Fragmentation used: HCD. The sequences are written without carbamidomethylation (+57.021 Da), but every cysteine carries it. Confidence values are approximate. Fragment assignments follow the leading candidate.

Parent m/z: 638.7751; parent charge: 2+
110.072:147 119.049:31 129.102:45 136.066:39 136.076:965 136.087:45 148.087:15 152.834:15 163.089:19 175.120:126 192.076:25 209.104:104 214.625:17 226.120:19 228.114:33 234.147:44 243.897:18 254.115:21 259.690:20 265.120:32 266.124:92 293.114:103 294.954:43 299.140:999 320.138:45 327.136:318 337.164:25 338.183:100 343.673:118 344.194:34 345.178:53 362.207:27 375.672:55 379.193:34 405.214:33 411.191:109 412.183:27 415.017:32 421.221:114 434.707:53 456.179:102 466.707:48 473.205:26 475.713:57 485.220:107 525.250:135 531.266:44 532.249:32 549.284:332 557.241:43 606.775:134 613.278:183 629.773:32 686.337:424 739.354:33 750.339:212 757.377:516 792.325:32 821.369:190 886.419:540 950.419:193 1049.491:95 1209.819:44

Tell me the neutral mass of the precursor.
1275.536 Da, found by subtracting 1.00728 from the m/z and multiplying the difference by 2.

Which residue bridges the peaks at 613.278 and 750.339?
Spacing 137.061 -> histidine (H), residue mass 137.059.

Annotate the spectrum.
- 175.120: y1
- 338.183: y2
- 485.220: y3
- 613.278: y4
- 750.339: y5
- 375.672: y5++
- 821.369: y6
- 411.191: y6++
- 950.419: y7
- 475.713: y7++
- 557.241: y8++
- 327.136: b2
- 456.179: b3
- 421.221: y3-CH4SO
- 549.284: y4-CH4SO
- 686.337: y5-CH4SO
- 343.673: y5-CH4SO++
- 757.377: y6-CH4SO
- 379.193: y6-CH4SO++
- 886.419: y7-CH4SO
- 466.707: y7-H2O++
- 1049.491: y8-CH4SO
- 299.140: a2
- 606.775: precursor-CH4SO++
- 629.773: precursor-H2O++
- 209.104: int. AH
- 265.120: int. YE-CO
- 266.124: int. HQ
- 293.114: int. YE
- 337.164: int. AHQ
- 110.072: H immonium
- 136.076: Y immonium

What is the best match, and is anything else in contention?
YYEAHQM[+15.9949]YR [99%]

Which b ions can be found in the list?
b2 and b3.

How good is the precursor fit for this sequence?
Error +1.1 ppm vs. calculated m/z 638.7744.